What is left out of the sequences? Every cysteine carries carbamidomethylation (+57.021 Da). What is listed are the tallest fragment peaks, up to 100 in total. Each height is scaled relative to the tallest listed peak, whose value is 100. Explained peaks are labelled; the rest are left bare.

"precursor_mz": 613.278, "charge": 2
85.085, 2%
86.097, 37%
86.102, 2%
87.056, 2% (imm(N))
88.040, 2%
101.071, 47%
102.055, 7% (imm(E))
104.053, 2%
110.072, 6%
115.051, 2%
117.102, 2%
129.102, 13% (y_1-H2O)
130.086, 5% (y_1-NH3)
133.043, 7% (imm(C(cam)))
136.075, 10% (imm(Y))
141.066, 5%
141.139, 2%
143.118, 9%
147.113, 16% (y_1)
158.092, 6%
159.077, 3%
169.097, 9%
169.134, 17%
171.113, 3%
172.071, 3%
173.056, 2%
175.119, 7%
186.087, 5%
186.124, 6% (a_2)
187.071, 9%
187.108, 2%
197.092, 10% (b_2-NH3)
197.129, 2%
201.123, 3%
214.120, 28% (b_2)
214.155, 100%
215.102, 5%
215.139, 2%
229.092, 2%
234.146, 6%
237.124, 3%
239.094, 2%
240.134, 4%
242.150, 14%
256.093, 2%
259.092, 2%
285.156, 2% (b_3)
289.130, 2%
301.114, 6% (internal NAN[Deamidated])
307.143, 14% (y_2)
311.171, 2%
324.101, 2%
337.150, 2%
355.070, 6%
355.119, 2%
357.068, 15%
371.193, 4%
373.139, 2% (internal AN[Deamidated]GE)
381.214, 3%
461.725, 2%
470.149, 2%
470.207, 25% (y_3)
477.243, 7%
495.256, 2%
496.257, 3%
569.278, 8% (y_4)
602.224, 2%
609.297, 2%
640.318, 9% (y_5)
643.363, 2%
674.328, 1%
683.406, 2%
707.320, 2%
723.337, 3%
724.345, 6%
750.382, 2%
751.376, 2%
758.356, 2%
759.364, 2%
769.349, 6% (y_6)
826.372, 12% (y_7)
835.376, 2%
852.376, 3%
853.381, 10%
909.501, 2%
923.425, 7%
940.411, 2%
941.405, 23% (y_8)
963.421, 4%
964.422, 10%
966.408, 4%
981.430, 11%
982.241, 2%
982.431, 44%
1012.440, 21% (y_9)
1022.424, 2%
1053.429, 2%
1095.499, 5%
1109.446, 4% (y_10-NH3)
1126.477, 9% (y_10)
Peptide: VNAN[Deamidated]GEAVYCK, 99%
Source protein: Catalase (CAT, P04040)
Position in protein: 223-233
Order not shown by the fragments: none

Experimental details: Species: Homo sapiens. Recorded for this sample: run type: fraction series; strain: Hep3B; material: cells; health: hepatocellular carcinoma; method: Q Exactive, data-dependent LC-MS/MS; fraction: fraction 17. Fragmentation | HCD.